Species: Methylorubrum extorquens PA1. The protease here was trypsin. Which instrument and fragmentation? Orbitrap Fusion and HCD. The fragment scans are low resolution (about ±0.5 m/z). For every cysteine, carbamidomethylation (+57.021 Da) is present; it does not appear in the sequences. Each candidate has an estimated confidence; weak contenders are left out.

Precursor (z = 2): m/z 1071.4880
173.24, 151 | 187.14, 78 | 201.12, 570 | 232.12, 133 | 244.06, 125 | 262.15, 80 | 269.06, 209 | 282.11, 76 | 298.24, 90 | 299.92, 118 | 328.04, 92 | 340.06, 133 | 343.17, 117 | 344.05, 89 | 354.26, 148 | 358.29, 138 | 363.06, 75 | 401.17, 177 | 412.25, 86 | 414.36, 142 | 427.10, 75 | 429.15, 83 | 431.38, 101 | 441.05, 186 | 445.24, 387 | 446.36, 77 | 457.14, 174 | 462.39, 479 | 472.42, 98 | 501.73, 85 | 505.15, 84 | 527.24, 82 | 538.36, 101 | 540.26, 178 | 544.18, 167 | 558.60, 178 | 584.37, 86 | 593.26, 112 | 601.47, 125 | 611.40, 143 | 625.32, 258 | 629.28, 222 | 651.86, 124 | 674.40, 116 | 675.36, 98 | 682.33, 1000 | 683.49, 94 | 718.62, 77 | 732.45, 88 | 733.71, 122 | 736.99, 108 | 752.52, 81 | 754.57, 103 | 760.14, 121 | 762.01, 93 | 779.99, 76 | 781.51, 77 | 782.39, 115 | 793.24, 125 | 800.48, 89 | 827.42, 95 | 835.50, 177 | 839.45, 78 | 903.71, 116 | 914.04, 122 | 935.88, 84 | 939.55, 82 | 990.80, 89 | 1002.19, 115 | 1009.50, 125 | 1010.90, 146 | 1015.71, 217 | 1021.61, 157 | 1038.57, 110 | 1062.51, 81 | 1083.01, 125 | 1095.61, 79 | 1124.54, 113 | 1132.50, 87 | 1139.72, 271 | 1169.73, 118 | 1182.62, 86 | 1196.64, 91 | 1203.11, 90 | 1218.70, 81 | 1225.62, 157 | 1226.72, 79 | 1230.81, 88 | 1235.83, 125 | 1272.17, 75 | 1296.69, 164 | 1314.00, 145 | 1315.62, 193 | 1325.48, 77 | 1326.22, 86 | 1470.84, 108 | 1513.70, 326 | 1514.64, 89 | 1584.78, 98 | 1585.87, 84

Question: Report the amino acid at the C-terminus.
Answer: R = arginine.

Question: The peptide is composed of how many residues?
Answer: 20 residues.

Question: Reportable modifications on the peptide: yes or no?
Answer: None.

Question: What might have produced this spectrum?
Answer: TVEDLAGCATDDLVGYTEGR
Confidence: secure, 99%

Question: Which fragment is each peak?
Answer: 682.33 = y6 | 201.12 = b2 | 462.39 = y4 | 445.24 = b4 | 1513.70 = y14 | 625.32 = y5 | 629.28 = b6 | 540.26 = b5-H2O | 1296.69 = y12 | 1225.62 = y11 | 173.24 = a2 | 611.40 = b6-H2O | 232.12 = y2 | 1009.50 = y9 | 343.17 = y3-H2O | 1124.54 = y10 | 1584.78 = y15 | 683.49 = y6 isotope | 1514.64 = y14 isotope | 1585.87 = y15 isotope | 1062.51 = precursor-H2O(2+) | 1226.72 = y11 isotope | 781.51 = y7 | 446.36 = b4 isotope | 427.10 = b4-H2O

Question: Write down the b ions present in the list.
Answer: b2, b4 and b6.

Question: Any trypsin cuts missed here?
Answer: No, none.

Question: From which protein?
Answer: Transcription termination/antitermination protein NusA (nusA, A0A2N9AQV6), residues 460 to 479.

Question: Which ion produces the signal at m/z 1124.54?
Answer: The ion y10 gives the peak at m/z 1124.54; it corresponds to the last 10 residues (DDLVGYTEGR), charge 1+.